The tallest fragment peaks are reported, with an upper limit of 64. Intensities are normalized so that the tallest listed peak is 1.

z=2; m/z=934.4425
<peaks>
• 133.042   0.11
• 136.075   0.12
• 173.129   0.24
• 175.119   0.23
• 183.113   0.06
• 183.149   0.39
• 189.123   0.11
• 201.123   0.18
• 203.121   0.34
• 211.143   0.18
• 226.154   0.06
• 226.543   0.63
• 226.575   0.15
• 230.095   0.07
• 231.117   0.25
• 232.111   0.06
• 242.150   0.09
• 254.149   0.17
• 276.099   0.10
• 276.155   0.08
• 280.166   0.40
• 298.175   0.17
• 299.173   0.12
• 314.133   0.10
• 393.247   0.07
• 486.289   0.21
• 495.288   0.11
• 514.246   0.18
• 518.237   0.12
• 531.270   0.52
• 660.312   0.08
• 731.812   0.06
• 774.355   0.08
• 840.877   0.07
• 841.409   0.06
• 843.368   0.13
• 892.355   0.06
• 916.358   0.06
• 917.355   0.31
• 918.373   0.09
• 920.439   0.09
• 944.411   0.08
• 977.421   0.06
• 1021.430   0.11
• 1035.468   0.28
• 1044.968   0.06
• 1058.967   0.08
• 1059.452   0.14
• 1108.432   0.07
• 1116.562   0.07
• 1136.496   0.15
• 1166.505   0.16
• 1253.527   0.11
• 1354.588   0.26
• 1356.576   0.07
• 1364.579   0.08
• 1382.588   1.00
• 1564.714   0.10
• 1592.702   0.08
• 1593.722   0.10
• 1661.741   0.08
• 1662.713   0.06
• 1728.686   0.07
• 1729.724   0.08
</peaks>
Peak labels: 189.12 (y2 +IG), 276.16 (y3 +S), 486.29 (y5 +PI), 920.44 (b7), 1035.47 (b8 +D), 518.24 (b8^2), 1166.51 (b9 +M), 1253.53 (b10 +S), 1382.59 (b11 +E), 1592.70 (b13 +PI), 1059.45 (y10-NH3), 1364.58 (b11-H2O), 731.81 (b12-NH3^2), 1661.74 (b14-H2O), 1662.71 (b14-NH3), 1354.59 (a11), 1564.71 (a13), 280.17 (int PIS-H2O), 298.18 (int PIS), 314.13 (int SEP), 136.08 (Imm-Y)
Top hit: IYREETQDMSEPISIG
ID confidence: very likely
PTMs: none; Elemental formula: C79H126N20O30S; Matched intensity: 38%; Backbone bonds with an ion: 7 of 15; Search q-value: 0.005; Species: Fervidobacterium pennivorans; Peptide ends: one end was not made by the enzyme; Stretches of unproven order: I1-Q7, P12-I13, I15-G16

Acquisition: Sample: Fervidobacterium pennivorans DSM 9078. Experimental condition: strain: DSM 9078; genome: CP003260. The digesting enzyme was trypsin. What were the spectra measured on? Orbitrap Exploris 480.